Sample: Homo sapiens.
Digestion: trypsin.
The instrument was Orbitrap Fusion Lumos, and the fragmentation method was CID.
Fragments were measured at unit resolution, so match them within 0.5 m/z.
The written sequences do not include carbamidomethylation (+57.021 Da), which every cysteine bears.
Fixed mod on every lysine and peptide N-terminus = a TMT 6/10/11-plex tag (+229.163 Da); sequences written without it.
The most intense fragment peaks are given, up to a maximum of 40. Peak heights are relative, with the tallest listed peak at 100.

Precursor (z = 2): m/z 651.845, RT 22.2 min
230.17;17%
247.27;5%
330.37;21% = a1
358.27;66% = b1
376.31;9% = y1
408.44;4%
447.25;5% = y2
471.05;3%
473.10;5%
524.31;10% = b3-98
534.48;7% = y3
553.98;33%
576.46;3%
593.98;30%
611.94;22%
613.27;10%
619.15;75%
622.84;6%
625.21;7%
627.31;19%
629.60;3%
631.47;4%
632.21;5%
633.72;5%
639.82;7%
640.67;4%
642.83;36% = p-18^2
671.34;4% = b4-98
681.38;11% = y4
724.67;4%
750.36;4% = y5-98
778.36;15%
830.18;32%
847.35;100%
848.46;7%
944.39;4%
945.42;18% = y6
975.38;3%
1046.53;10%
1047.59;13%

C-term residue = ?
Lysine, K.

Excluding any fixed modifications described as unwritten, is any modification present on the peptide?
Yes, the following: phosphorylation on S3.

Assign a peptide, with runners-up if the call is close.
QPS[Phospho]FSAK, firm, 98%

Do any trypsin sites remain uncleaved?
No.